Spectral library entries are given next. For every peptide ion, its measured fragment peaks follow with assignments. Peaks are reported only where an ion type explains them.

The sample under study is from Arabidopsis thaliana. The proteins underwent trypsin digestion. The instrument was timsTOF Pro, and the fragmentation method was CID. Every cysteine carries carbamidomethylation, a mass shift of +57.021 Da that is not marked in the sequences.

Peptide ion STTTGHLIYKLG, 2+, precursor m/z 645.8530
-----
1290.722, 999 "prec"
1215.696, 311 "b_11"
1084.613, 255 "y_10-H2O"
551.825, 252 "y_10++"
698.356, 216 "b_7"
974.511, 188 "b_9"
480.287, 143 "y_4"
636.867, 129 "prec-H2O++"
811.446, 103 "b_8"
585.265, 101 "b_6"
900.534, 100 "y_8"
557.272, 76 "a_6"
602.351, 66 "y_11++"
1102.625, 62 "y_10"
593.839, 55 "y_11-NH3++"
442.255, 50 "y_8-NH3++"
680.340, 39 "b_7-H2O"
300.195, 39 "y_3-NH3"
518.338, 39 "internal LIYK"
1001.583, 35 "y_9"
637.331, 35 "prec-NH3++"
373.183, 34 "b_4-H2O"
-----
P(correct): 0.99

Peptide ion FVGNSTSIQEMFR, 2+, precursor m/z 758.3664
-----
710.336, 999 "y_5"
823.416, 489 "y_6"
1098.539, 396 "y_9"
1269.594, 390 "y_11"
219.152, 267 "a_2"
749.372, 237 "prec-H2O++"
418.211, 193 "b_4"
453.226, 148 "y_3"
1011.480, 129 "y_8"
1212.567, 122 "y_10"
-----
P(correct): 0.99